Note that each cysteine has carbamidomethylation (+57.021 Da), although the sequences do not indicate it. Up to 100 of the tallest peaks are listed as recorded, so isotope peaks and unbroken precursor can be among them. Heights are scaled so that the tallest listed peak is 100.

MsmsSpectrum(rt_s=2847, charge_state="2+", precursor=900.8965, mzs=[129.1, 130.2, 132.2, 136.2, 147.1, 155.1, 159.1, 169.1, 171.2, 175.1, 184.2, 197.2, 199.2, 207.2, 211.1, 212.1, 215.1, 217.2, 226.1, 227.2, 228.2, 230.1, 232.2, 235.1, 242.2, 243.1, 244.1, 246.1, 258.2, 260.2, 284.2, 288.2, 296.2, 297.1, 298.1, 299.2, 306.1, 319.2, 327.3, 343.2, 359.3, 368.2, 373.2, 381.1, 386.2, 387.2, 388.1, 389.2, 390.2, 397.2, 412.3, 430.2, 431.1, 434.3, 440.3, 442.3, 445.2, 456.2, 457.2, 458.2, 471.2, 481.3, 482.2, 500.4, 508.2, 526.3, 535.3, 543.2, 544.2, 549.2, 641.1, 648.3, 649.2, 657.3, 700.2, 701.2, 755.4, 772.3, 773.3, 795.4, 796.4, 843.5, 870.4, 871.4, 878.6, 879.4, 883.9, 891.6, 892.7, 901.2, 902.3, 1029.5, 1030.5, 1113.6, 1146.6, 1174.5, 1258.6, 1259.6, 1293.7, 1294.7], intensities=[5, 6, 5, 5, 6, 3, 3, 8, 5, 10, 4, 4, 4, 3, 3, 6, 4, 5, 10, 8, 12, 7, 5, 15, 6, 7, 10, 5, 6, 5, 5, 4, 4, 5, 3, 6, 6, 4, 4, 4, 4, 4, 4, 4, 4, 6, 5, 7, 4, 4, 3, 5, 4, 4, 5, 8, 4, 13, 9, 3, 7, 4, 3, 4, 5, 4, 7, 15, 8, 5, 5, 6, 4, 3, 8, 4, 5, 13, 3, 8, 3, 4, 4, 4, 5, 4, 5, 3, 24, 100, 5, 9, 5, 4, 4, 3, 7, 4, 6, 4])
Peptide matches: {"NQYDNDVTVWSPQGR + a sodium ion in place of a proton (+21.982 Da) (site open)": 0.90}
Precursor neutral mass: 1799.778 Da
What each peak is: 543.2 b4; 772.3 b6; 175.1 y1; 226.1 b2-NH3; 1029.5 y9; 389.2 b3-NH3; 1258.6 y11; 243.1 b2; 1030.5 y9+i; 232.2 y2; 440.3 y4-NH3; 136.2 imm Y; 1259.6 y11+i; 773.3 b6+i; 657.3 b5; 159.1 imm W

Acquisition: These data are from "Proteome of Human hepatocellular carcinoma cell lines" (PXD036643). The sample was taken from Homo sapiens. Recorded for this sample: run type: fraction series; strain: HCCLM3; material: cultured cells; health: hepatocellular carcinoma; medium: DMEM with 10% fetal bovine serum; extract: whole-cell lysate tryptic peptides, high-pH reversed-phase fractionated; fraction: 3. Enzyme: trypsin. Run on Q Exactive HF, fragmented with HCD. Fragment masses are of low resolution, good to about 0.5 m/z.